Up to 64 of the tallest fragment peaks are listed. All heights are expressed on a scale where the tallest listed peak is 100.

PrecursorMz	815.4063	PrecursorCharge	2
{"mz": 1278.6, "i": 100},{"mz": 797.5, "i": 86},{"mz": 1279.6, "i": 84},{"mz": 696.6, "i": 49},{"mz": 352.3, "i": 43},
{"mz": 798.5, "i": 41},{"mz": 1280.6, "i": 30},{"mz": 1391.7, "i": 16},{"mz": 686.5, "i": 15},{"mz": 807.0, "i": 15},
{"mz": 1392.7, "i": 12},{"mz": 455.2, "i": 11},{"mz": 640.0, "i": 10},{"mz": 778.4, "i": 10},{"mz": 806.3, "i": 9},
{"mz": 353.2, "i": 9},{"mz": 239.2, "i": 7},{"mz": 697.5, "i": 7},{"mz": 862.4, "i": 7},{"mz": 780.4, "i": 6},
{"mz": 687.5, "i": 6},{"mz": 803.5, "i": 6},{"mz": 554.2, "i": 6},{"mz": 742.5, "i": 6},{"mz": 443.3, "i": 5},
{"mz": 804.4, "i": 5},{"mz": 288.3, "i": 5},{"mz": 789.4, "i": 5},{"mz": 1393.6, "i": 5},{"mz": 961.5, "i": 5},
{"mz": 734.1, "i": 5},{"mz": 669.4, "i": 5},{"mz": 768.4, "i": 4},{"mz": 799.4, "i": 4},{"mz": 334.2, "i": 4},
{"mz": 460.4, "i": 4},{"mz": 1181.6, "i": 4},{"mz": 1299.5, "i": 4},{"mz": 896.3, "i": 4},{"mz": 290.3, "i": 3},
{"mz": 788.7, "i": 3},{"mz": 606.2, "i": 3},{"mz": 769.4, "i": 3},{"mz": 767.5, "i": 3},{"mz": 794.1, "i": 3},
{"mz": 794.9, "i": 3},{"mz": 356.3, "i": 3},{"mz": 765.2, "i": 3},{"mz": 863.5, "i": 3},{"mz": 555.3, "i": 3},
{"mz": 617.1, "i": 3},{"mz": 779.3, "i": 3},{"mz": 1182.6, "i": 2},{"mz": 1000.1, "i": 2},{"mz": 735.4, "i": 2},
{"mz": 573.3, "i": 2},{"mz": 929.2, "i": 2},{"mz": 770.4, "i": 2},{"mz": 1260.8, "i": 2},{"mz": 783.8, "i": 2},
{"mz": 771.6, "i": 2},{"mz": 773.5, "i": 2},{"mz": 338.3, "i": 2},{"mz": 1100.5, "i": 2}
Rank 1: THLPGYVQQC[+57.0215]DALK (confidence 0.99)
PTMs: carbamidomethylation on C10 | Molecular formula: C71H112N20O22S | Monoisotopic mass: 1628.7981 Da | Precursor error: -0.0 ppm | Species: Magallana gigas | Residues the ladder does not order: T1-H2, G5-Y6, C10-D11, A12-K14
Explained peaks: {"239.2": "b(2)", "334.2": "b(3)-H2O", "352.3": "b(3)", "353.2": "b(3) isotope", "606.2": "y(5)", "640.0": "y(11)^2+", "669.4": "b(6)", "696.6": "y(12)^2+", "768.4": "b(7)", "806.3": "parent-H2O^2+", "862.4": "y(7)", "863.5": "y(7) isotope", "961.5": "y(8)", "1181.6": "y(10)", "1182.6": "y(10) isotope", "1278.6": "y(11)", "1279.6": "y(11) isotope", "1299.5": "b(11)", "1391.7": "y(12)", "1392.7": "y(12) isotope"}

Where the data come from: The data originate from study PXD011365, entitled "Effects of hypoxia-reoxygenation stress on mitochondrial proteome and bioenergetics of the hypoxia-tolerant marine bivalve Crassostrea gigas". The sample material stems from Magallana gigas. Conditions of this sample: material: gill mitochondria; extract: phosphoprotein-enriched mitochondrial proteins. Proteolysis: trypsin. The fragment scans are low resolution (about ±0.5 m/z).